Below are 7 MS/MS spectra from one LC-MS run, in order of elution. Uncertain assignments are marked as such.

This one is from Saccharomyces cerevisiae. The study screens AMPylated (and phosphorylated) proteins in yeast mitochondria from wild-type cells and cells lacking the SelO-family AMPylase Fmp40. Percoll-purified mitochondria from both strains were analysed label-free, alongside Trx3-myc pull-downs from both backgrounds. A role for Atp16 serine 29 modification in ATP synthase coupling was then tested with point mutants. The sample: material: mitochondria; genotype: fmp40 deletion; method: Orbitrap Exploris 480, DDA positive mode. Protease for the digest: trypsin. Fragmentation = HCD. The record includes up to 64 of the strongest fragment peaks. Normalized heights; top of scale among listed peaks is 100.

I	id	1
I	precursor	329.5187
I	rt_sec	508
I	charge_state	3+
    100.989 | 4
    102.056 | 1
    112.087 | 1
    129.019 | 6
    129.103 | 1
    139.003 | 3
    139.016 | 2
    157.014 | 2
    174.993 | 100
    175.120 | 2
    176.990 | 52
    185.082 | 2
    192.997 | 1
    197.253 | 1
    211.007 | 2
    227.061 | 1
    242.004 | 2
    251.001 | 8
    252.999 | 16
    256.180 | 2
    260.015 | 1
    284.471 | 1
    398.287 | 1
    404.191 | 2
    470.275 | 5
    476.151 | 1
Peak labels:
y1 +R 175.120
y3 +ND 404.191
b2 +RV 256.180
b4 +VD 470.275
imm(R-17) 112.087
Call: RVVDINDR
Estimated confidence: probable, 90%
Precursor mass error: +3.8 ppm | Explained intensity: 6% | Order taken from the database: R1-V2, V3-D4, N6-D7

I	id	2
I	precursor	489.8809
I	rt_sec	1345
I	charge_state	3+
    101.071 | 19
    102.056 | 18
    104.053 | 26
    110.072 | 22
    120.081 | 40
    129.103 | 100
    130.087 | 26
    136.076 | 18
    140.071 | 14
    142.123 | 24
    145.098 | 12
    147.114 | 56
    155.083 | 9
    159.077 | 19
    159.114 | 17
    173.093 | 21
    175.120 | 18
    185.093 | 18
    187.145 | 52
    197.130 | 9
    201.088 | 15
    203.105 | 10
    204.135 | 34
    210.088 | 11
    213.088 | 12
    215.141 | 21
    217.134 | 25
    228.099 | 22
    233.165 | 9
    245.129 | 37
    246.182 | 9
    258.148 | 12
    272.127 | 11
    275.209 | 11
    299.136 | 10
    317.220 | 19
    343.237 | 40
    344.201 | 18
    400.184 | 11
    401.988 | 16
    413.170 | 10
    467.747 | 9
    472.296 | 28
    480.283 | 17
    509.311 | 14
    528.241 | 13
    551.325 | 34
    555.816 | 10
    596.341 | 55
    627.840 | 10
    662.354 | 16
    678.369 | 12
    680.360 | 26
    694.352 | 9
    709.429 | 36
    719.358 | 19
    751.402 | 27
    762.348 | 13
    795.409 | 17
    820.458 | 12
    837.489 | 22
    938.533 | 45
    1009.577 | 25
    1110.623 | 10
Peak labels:
y1 +K 147.114
y4 +HDE 528.241
y6 +SF 762.348
y1-18 129.103
y1-17 130.087
y2-18 258.148
imm(Q) 101.071
imm(E) 102.056
imm(M) 104.053
imm(H) 110.072
imm(F) 120.081
Call: MAM[Oxidation]LDQSFHDEK
Estimated confidence: favoured, 75%
Other candidates: M[Oxidation]AMLDQSFHDEK (outside chance, 15%)

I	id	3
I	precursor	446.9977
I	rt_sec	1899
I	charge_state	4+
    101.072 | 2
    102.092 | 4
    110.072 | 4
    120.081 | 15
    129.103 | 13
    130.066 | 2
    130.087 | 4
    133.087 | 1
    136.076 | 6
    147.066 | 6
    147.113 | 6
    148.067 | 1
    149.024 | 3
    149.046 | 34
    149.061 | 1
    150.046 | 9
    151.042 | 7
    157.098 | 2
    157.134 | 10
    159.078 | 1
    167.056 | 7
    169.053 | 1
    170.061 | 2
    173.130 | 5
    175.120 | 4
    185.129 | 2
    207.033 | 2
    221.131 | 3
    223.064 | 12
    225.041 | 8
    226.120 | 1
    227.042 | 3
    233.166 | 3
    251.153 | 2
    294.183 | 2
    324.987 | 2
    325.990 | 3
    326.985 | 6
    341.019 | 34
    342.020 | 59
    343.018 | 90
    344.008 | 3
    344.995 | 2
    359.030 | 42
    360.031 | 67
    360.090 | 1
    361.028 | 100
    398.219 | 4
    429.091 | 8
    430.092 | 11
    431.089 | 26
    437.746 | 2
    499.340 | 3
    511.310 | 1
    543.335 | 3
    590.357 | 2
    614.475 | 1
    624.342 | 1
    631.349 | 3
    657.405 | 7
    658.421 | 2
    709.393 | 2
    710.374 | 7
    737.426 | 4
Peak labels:
y1 +R 175.120
y4 +PVK 499.340
y6 +SA 657.405
b2 +LH 251.153
b3 +F 398.219
b4 +L 511.310
imm(H) 110.072
imm(F) 120.081
Call: LHFLASSGDSISAPVKR
Estimated confidence: probable, 90%
Precursor mass error: +2.0 ppm | Explained intensity: 6% | Order taken from the database: L1-H2, A5-I11, S12-A13, P14-K16

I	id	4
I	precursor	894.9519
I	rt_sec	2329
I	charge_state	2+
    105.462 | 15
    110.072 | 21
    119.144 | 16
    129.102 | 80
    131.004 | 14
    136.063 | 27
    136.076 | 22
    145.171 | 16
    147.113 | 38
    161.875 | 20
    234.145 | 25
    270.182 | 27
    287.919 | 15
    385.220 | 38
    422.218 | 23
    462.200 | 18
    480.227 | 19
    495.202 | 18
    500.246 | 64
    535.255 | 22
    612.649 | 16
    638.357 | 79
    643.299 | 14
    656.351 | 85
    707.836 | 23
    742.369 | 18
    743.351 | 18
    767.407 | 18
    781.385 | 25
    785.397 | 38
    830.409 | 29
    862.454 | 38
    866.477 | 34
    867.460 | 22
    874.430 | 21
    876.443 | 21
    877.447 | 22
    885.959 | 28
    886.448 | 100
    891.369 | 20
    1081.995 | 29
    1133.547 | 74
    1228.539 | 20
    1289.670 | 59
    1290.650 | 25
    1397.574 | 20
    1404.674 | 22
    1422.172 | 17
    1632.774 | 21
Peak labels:
y6 656.351
y11 1289.670
y12 +D 1404.674
y14 +LD 1632.774
b3 +RLD 385.220
b4 +D 500.246
b6 +LE 742.369
b9 +YID 1133.547
b12^2+ +SHG 707.836
prec-18^2+ 885.959
prec-17^2+ 886.448
imm(H) 110.072
imm(Y) 136.076
Call: RLDDLEYIDSHGISR
Estimated confidence: probable, 90%
Precursor mass error: +5.0 ppm | Explained intensity: 38% | Order taken from the database: L2-D3, L5-E6, Y7-D9, S10-G12, I13-R15

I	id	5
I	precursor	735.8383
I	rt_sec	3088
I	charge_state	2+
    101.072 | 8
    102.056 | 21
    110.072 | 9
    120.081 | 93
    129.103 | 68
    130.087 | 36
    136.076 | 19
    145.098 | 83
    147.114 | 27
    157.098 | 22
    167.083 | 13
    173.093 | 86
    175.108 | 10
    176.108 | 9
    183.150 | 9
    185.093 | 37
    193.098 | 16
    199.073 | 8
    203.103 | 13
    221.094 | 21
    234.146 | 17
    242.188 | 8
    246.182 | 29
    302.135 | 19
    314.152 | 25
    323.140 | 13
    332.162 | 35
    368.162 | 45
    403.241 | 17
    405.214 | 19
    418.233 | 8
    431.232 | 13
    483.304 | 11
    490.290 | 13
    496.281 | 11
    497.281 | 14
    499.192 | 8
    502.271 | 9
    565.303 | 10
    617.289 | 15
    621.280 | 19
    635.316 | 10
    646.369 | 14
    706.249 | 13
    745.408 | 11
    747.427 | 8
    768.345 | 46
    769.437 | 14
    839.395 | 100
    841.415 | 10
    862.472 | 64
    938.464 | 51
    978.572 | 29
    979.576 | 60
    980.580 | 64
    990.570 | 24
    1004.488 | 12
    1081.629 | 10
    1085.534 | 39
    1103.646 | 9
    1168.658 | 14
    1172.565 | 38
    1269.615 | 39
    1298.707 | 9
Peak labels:
y1 +K 147.114
y7 841.415
y8 +Y 1004.488
y1-18 129.103
y1-17 130.087
imm(E) 102.056
imm(F) 120.081
imm(Y) 136.076
Call: FTAM[Oxidation]YYAMLSEK
Estimated confidence: probable, 90%
Precursor mass error: +3.4 ppm | Explained intensity: 17% | Order taken from the database: F1-M4, Y6-E11

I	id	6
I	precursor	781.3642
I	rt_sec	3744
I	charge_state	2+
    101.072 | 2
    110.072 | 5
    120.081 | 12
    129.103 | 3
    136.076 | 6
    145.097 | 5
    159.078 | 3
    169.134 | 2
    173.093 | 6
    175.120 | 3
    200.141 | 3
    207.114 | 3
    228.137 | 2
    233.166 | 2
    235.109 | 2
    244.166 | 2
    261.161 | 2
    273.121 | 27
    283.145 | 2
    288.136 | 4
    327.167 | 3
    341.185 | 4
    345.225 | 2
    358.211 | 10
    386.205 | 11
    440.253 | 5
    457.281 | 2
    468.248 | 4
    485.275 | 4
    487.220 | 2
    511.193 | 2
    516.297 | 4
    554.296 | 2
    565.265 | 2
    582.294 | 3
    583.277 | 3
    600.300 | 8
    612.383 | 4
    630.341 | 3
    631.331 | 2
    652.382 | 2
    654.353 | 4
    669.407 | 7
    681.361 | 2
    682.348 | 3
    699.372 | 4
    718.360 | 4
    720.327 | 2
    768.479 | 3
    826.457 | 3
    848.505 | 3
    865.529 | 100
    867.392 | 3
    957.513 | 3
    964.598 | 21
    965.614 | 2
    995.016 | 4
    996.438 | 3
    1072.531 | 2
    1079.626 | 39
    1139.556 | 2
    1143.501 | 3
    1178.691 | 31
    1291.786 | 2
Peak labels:
y6 720.327
y7 +F 867.392
y8 +E 996.438
y9 +F 1143.501
b2 +GT 159.078
y1-18 129.103
b3-18 288.136
imm(F) 120.081
Call: GTFIFEFNEENSK
Estimated confidence: probable, 90%
Precursor mass error: +2.7 ppm | Explained intensity: 8% | Order taken from the database: G1-T2, F3-I4, N8-K13

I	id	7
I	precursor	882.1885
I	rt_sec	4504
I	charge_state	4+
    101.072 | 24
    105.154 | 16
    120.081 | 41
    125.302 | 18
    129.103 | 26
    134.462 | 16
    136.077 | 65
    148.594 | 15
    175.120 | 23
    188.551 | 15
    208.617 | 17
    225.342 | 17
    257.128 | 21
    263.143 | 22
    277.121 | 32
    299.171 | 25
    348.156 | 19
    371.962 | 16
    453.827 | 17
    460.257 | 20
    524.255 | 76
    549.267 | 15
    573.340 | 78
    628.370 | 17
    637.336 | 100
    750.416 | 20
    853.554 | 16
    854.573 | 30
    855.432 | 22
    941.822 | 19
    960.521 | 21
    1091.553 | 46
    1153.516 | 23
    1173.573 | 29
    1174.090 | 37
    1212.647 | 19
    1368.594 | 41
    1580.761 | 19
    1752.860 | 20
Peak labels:
y1 +R 175.120
y4 +TM[Oxidation]T 524.255
y5 +I 637.336
y6 +I 750.416
b2 +FE 277.121
b3 +A 348.156
b15^2+ 855.432
b19^2+ 1091.553
y4-64 460.257
y5-64 573.340
imm(F) 120.081
imm(Y) 136.077
Call: FEALLKDDPAFEVPHVFPEYTTDNIITM[Oxidation]TR
Estimated confidence: probable, 90%
Precursor mass error: +2.1 ppm | Explained intensity: 49% | Order taken from the database: F1-E2, L4-H15, V16-E19, Y20-N24, T27-T29